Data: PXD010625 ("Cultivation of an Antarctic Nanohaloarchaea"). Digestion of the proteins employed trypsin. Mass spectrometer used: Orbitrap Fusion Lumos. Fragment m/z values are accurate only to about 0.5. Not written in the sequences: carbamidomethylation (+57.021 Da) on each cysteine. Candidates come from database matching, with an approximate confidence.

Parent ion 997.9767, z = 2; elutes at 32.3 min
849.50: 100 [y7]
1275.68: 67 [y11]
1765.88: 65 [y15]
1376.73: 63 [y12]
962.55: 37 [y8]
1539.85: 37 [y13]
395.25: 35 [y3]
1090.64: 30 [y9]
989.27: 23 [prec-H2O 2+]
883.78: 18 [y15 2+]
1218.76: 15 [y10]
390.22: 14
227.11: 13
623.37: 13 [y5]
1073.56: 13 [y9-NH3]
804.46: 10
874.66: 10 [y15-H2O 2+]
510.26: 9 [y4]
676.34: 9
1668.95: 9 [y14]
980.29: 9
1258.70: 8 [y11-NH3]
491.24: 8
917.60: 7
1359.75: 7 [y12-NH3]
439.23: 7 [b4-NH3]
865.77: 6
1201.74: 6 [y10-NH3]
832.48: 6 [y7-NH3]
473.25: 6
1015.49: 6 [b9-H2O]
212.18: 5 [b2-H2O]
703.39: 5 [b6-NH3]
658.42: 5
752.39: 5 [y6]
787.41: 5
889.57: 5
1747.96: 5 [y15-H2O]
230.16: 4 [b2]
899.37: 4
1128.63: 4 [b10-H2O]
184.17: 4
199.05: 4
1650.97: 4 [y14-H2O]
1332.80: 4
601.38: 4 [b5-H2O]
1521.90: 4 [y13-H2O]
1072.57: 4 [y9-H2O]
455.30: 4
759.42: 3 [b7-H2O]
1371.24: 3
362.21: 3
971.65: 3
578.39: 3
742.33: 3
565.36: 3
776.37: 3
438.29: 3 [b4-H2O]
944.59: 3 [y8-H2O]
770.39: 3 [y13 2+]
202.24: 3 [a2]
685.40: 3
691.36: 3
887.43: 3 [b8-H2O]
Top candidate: QTPEYTGQQLPELN(deam)GYR
Conf.: firm
Formula: C87H131N23O31 | Calculated monoisotopic mass: 1993.9381 Da | Error: +0.4 ppm | Share of listed intensity explained: 82% | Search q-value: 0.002 | Neutral mass: 1993.939 Da | Residues whose order the peaks leave open: Q1-T2, G15-R17